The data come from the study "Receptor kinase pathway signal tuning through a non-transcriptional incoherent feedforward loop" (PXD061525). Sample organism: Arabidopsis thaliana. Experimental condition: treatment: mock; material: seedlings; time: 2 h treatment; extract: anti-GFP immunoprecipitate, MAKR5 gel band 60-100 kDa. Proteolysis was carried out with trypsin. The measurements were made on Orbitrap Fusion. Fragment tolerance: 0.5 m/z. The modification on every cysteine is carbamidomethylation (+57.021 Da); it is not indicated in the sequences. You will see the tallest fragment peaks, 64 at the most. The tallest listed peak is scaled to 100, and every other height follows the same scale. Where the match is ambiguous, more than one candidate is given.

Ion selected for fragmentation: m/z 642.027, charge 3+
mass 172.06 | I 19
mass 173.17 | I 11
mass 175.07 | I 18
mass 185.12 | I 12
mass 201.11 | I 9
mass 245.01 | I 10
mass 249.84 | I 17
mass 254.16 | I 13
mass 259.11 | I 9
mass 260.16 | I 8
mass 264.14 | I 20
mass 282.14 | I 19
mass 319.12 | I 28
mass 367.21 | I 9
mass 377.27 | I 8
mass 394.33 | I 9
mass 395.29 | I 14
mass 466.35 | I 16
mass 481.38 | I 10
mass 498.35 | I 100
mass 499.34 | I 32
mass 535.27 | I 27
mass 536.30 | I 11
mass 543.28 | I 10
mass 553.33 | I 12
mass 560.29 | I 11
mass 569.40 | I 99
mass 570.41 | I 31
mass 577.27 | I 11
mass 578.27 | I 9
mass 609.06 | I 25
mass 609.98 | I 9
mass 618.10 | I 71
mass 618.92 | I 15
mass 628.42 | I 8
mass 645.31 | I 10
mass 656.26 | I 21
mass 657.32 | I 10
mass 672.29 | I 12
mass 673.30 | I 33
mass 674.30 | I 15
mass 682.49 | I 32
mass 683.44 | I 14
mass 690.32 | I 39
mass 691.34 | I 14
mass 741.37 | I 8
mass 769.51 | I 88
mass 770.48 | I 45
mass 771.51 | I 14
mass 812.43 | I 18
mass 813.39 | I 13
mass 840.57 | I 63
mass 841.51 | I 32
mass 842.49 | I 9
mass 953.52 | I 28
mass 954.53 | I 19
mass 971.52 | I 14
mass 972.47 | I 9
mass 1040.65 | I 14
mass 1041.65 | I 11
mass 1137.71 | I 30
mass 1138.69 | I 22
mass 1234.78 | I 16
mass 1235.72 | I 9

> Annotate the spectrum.
175.07  y1
201.11  y3++
498.35  y4
249.84  y4++
569.40  y5
682.49  y6
769.51  y7
840.57  y8
1040.65  y10
1137.71  y11
1234.78  y12
618.10  y12++
172.06  b2
319.12  b3
577.27  b6
690.32  b7
971.52  b10
609.06  y12-H2O++
672.29  b7-H2O
673.30  b7-NH3
953.52  y9 or b10-H2O
499.34  y4 isotope
570.41  y5 isotope
674.30  b7-NH3 isotope
683.44  y6 isotope
691.34  b7 isotope
770.48  y7 isotope
841.51  y8 isotope
972.47  b10 isotope
1041.65  y10 isotope
1138.69  y11 isotope
1235.72  y12 isotope

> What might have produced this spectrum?
NGFSGNLPPSIASLAPILR [99%]

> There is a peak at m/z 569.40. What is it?
m/z 569.40 is labelled y5, which refers to the last 5 residues (APILR), charge 1+.

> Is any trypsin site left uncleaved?
No site was missed.

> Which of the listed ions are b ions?
b2, b3, b6, b7 and b10.

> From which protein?
Leucine-rich repeat-containing N-terminal plant-type domain-containing protein (C24_LOCUS3299, A0A5S9WLJ4), residues 287 to 305 (other genes whose proteins hold it: 4).